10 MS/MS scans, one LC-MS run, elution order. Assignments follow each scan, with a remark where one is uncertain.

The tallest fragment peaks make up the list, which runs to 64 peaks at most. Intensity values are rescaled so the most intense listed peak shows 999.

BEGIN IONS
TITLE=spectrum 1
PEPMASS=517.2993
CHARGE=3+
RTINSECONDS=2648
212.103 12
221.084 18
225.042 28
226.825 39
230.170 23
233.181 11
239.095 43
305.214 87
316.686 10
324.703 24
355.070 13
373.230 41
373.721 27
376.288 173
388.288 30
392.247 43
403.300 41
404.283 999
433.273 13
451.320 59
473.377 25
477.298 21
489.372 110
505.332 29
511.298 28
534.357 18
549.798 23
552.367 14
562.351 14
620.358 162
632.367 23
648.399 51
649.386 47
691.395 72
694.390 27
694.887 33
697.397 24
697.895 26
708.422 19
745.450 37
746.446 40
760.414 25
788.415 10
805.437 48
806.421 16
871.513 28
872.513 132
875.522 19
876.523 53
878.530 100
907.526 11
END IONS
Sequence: [TMTpro]-SLDANPNT[Dehydrated]K[TMTpro] [75%]
Peak annotations:
ion	m/z
intact tag	305.21
y3++	324.70
y4++	373.23
b1	392.25
y1	451.32
b2	505.33
p-H2O+++	511.30
y2	534.36
b3	620.36
y3	648.40
b4	691.40
y4	745.45
b5-NH3	788.42
b5	805.44

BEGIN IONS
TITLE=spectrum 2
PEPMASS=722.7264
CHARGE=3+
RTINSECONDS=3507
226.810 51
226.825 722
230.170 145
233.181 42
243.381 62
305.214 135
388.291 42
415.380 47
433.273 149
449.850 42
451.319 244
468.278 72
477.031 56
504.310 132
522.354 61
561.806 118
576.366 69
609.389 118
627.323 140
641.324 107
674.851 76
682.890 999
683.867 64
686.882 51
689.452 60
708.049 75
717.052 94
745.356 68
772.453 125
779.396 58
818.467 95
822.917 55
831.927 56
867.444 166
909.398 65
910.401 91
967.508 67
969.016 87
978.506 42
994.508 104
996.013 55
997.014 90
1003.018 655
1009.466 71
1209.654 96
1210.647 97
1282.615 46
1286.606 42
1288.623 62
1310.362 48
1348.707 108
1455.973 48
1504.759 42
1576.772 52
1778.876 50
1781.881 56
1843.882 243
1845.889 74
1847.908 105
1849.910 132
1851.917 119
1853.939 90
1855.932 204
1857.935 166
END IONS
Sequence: [TMTpro]-QAVTNPENTIYSAK[TMTpro] + a sodium ion in place of a proton (+21.982 Da) (site open) [90%]
Protein's organism: Bdellovibrio bacteriovorus
Peak annotations:
ion	m/z
intact tag	305.21
b1	433.27
y1	451.32
b2	504.31
y2	522.35
y3	609.39
y9++	674.85
p-NH3+++	717.05
y4	772.45
b5	818.47
y12++	831.93
y13++	867.44
y9	1348.71

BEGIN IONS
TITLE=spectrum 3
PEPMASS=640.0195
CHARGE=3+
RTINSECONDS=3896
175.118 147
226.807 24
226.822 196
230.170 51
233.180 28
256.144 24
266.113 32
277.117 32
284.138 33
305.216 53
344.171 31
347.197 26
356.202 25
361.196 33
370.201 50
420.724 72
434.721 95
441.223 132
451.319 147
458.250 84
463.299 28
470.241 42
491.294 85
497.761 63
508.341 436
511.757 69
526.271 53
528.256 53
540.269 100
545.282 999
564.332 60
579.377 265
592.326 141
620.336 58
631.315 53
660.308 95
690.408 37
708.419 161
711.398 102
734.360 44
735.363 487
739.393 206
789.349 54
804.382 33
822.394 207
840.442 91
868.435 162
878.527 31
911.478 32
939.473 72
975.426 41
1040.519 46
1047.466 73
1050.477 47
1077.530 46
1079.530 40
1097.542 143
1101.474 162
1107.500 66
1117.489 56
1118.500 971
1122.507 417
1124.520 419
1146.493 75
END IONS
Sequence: [TMTpro]-GT[Formyl]TFEATGLEAGK[TMTpro] [45%]; alternatively [TMTpro]-GTT[Formyl]FEATGLEAGK[TMTpro] [45%]
Same sequence; the site is what is uncertain.
Protein's organism: Bdellovibrio bacteriovorus
Peak annotations, taking the likeliest candidate:
ion	m/z
intact tag	305.22
y1	451.32
y2	508.34
a3	564.33
y3	579.38
b3	592.33
y4-H2O	690.41
y4	708.42
a4	711.40
b4	739.39
a5	840.44
b5	868.44
y6	878.53
a6	911.48
b6	939.47
b7	1040.52
b8-H2O	1079.53
b8	1097.54

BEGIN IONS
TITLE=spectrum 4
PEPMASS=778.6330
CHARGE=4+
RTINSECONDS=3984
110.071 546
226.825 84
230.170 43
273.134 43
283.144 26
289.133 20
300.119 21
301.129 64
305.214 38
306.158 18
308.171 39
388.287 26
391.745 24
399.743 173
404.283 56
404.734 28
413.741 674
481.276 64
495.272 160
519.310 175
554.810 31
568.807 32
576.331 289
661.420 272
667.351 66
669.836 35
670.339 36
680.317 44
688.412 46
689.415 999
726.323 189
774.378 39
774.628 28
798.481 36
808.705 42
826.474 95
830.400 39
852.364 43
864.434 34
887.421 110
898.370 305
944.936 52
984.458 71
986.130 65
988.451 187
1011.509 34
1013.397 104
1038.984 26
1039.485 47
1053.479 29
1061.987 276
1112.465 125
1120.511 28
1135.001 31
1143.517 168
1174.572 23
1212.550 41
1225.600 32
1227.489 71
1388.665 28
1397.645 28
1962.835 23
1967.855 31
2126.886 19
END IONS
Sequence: [TMTpro]-VDGLHYFSDNK[TMTpro]DVDGDQT[Formyl]YMR [85%]
Modifications: a TMTpro tag on the N-terminus, a TMTpro tag on K11 and formylation on T18; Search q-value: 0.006
Peak annotations:
ion	m/z
H immonium	110.07
internal HY-CO	273.13
y2-NH3	289.13
internal HY	301.13
intact tag	305.21
y2	306.16
internal GLH	308.17
b1	404.28
b5-H2O++	404.73
b5++	413.74
b6++	495.27
b2	519.31
b7++	568.81
b3	576.33
a4	661.42
b12+++	667.35
b9++	669.84
b9++ isotope	670.34
b4	689.42
y5	726.32
p-NH3++++	774.38
p-NH3++++ isotope	774.63
a5	798.48
b5	826.47
y11++	830.40
y12++	887.42
y7	898.37
y13++	944.94
y14++	988.45
y8	1013.40
y15-NH3++	1053.48
y15++	1061.99
y9	1112.47
y16-NH3++	1135.00
y16++	1143.52
y10	1227.49

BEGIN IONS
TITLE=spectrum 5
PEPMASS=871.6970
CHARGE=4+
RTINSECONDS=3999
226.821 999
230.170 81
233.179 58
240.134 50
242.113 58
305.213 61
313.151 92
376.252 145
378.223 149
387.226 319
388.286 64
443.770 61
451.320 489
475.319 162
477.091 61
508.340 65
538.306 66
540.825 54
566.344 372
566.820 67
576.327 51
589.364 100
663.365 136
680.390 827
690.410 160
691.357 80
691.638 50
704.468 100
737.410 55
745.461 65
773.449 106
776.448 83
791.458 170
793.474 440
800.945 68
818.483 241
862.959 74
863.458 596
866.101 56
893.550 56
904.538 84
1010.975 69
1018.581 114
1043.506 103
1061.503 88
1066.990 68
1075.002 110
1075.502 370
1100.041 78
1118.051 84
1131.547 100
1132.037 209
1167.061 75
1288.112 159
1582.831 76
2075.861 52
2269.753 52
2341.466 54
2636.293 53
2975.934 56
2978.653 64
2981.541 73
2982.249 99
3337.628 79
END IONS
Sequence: [TMTpro]-AVNTTLNGGEQW[Dioxidation]M[Oxidation]HEGAIATGTVINDK[TMTpro] [70%]; alternatively [TMTpro]-AVNTTLNGGEQW[Dioxidation]MH[Oxidation]EGAIATGTVINDK[TMTpro] [15%]
Same sequence; the site is what is uncertain.
Peak annotations, taking the likeliest candidate:
ion	m/z
intact tag	305.21
b1	376.25
y1	451.32
b2	475.32
y2	566.34
y8++	576.33
b3	589.36
y3-NH3	663.37
y3	680.39
b4	690.41
b5-H2O	773.45
y4-NH3	776.45
b5	791.46
y4	793.47
b6	904.54
b15++	1010.98
b7	1018.58
b17++	1075.00
b18++	1131.55
b19++	1167.06
b22-NH3++	1288.11

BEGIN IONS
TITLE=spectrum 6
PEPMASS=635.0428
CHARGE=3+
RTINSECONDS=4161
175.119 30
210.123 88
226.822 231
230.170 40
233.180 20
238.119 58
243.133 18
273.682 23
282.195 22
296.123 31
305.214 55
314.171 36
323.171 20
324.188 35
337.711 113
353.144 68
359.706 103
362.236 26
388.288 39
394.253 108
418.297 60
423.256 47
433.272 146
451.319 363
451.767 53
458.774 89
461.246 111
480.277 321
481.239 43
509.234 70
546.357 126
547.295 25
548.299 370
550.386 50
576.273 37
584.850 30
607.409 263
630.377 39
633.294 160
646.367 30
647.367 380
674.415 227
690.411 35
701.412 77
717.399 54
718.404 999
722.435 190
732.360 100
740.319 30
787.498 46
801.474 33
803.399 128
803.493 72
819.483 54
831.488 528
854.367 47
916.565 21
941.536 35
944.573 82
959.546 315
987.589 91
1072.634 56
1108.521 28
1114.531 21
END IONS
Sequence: [TMTpro]-GADVALIGT[Dehydrated]PDGVK[TMTpro] [90%]
Modifications: a TMTpro tag on the N-terminus, dehydration on T9 and a TMTpro tag on K14; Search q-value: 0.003
Peak annotations:
ion	m/z
internal GT[Dehydrated]P	238.12
internal T[Dehydrated]PD	296.12
intact tag	305.21
internal GT[Dehydrated]PD	353.14
b1	362.24
b2	433.27
y1	451.32
y6++	451.77
y7++	480.28
b3	548.30
y2	550.39
y9-NH3++	584.85
y3	607.41
b4	647.37
a5	690.41
b5	718.40
y4	722.44
y5-H2O	801.47
a6	803.49
y5	819.48
b6	831.49
y7-H2O	941.54
b7	944.57
y7	959.55
y8	1072.63

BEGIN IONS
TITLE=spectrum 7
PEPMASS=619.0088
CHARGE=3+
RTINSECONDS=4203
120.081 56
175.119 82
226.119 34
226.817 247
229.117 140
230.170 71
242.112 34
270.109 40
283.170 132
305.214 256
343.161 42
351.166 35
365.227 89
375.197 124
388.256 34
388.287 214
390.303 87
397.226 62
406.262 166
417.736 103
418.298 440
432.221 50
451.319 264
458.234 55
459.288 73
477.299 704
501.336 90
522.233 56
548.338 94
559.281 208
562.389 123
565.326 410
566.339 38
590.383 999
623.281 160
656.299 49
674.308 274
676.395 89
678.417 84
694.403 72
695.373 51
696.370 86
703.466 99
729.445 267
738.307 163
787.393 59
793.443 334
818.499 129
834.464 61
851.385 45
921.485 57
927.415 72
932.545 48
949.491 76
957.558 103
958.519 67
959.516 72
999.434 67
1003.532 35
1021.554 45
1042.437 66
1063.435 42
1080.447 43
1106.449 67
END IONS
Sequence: [TMTpro]-IM[Oxidation]IDLDGT[Dehydrated]ENK[TMTpro] [85%]
Modifications: a TMTpro tag on the N-terminus, oxidation on M2, dehydration on T8 and a TMTpro tag on K11
Peak annotations:
ion	m/z
internal GT[Dehydrated]E	270.11
intact tag	305.21
a1	390.30
y5++	417.74
b1	418.30
y1	451.32
b2-CH4SO	501.34
y2-NH3	548.34
y3-H2O	676.40
b3	678.42
y3	694.40
b4-CH4SO	729.45
b4	793.44
y5	834.46
y6	949.49
b6-CH4SO	957.56
b6	1021.55

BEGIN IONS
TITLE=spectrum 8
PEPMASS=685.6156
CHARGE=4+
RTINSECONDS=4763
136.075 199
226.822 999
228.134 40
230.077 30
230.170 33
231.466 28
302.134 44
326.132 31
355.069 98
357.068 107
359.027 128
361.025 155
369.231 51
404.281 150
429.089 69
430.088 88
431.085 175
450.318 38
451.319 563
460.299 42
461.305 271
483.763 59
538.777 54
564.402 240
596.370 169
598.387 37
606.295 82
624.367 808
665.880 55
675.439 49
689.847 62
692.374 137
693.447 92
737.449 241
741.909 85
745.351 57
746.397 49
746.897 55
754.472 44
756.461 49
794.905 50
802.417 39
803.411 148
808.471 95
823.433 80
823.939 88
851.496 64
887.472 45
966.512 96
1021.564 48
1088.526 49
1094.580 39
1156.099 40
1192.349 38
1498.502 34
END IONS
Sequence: [TMTpro]-VGYINDQYVLNPTQDELK[TMTpro] plus a sodium ion in place of a proton (+21.982 Da), site not determined [90%]
Peak annotations:
ion	m/z
Y immonium	136.08
internal IN	228.13
internal ND	230.08
b1	404.28
y1	451.32
b2	461.31
y2	564.40
a3	596.37
b3	624.37
y3-H2O	675.44
y9++	692.37
y3	693.45
b4	737.45
y10++	741.91
y11++	823.43
y11++ isotope	823.94
b5	851.50
y12++	887.47
b6	966.51
b7	1094.58

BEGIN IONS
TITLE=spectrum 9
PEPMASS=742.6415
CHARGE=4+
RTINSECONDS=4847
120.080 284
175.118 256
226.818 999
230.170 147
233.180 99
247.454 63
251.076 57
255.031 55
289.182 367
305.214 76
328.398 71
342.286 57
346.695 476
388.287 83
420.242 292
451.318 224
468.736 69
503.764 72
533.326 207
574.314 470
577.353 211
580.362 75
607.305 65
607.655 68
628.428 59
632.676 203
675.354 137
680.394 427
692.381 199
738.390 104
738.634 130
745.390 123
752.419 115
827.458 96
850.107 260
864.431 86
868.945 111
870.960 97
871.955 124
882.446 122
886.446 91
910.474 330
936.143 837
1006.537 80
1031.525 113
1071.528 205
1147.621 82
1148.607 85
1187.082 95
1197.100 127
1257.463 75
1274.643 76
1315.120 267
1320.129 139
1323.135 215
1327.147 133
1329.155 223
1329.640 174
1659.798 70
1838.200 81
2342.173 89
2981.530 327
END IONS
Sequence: [TMTpro]-DLFFEDK[TMTpro]SNDVIQDDVFRR as its M+1 isotope [90%]
Modifications: a TMTpro tag on the N-terminus and a TMTpro tag on K7
Peak annotations:
ion	m/z
F immonium	120.08
y1	175.12
y4++	289.18
intact tag	305.21
y5++	346.70
b1	420.24
b2	533.33
y9++	574.31
y4	577.35
y13+++	632.68
y5-NH3	675.35
b3	680.39
y5	692.38
b7++	752.42
b4	827.46
b10++	910.47
y8-NH3	1031.53
b6	1071.53
y9	1147.62
b15-NH3++	1187.08

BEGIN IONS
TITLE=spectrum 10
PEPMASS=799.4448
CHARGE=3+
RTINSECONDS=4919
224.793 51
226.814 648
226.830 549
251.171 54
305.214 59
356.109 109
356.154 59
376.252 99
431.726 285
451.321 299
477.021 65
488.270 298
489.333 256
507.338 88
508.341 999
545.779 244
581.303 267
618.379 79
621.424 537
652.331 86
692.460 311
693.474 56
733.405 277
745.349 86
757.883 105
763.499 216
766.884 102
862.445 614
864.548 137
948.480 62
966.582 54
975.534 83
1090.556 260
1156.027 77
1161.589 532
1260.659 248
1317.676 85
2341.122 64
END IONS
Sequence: [TMTpro]-AIT[Formyl]DELDAVGNTTAAIGK[TMTpro] [90%]
Modifications: a TMTpro tag on the N-terminus, formylation on T3 and a TMTpro tag on K18; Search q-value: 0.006; Protein's organism: Bdellovibrio bacteriovorus
Peak annotations:
ion	m/z
intact tag	305.21
b1	376.25
y1	451.32
b2	489.33
y2	508.34
b3	618.38
y3	621.42
y4	692.46
b4	733.41
y5	763.50
b5	862.45
y6	864.55
b6	975.53
b7	1090.56
b8	1161.59
b9	1260.66
b10	1317.68

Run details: Digestion enzyme: trypsin. Measurements were performed with Orbitrap Fusion Lumos as the instrument.